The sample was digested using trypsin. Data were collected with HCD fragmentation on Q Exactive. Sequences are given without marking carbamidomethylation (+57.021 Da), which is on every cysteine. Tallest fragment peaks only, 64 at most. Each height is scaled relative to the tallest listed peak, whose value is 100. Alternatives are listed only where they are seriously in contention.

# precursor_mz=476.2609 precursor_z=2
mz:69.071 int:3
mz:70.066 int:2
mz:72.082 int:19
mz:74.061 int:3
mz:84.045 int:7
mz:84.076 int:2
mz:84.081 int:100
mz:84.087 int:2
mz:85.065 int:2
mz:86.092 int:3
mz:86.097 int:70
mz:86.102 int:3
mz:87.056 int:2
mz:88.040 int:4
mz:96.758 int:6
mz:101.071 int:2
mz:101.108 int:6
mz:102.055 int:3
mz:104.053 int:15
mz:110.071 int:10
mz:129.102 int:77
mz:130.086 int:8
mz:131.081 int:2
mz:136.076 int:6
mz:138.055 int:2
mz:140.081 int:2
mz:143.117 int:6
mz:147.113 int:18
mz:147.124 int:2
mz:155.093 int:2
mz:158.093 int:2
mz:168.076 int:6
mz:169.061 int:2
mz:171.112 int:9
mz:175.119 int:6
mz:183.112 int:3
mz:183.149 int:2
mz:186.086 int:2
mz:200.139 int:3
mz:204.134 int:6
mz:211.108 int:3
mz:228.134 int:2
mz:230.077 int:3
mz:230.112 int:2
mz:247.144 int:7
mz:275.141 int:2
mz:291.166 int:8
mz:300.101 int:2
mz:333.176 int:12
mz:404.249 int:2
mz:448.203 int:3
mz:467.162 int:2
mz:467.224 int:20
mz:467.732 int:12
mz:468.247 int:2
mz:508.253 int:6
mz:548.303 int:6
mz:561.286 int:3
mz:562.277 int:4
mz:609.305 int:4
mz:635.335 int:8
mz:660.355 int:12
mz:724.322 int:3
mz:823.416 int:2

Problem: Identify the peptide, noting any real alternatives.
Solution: KYVIDGEK (confidence 99%)

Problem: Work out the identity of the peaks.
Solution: 72.082 -> V immonium, 84.045 -> E-H2O immonium, 84.081 -> K-NH3 immonium, 86.097 -> L/I immonium, 88.040 -> D immonium, 101.108 -> a1+, 102.055 -> E immonium, 129.102 -> y1-H2O+, 130.086 -> y1-NH3+, 136.076 -> Y immonium, 147.113 -> y1+, 275.141 -> b2-NH3+, 333.176 -> y3+, 448.203 -> y4+, 561.286 -> y5+, 660.355 -> y6+, 823.416 -> y7+

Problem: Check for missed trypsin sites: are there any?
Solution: 1 in total, after K1.

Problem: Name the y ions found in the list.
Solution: y1, y3, y4, y5, y6 and y7.